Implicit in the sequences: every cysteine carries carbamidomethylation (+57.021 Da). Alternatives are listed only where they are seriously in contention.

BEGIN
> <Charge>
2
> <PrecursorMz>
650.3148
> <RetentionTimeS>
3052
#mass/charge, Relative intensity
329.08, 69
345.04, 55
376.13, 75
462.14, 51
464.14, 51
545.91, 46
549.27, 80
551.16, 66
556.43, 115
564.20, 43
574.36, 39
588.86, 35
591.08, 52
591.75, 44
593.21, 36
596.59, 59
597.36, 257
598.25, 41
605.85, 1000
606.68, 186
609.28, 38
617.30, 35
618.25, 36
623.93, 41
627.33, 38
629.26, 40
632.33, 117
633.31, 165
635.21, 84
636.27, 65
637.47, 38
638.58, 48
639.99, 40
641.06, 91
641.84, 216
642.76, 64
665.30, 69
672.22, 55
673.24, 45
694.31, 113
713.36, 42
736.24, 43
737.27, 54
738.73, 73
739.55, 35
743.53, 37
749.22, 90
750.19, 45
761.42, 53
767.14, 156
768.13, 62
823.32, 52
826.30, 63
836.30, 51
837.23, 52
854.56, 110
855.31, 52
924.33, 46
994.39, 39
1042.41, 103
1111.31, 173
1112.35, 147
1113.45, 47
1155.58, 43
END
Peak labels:
376.13,b3
464.14,y4
551.16,y5
564.20,b5
635.21,b6
641.06,prec-H2O++
665.30,y6
736.24,y7
749.22,b7
750.19,b7 M+1
836.30,b8
837.23,y8
924.33,y9
1111.31,b10
1112.35,b10 M+1
Best match: FVESTANSFQVA
P(correct): 0.99
Lower-ranked matches: none in contention
PTMs: none
Calculated monoisotopic mass: 1298.6143 Da
Mass error: +0.6 ppm
Intensity explained: 20%
Bonds covered: 7 of 11
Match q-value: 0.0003

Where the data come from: The digest was prepared with trypsin. The spectra were recorded with CID fragmentation. Fragment masses are of low resolution, good to about 0.5 m/z.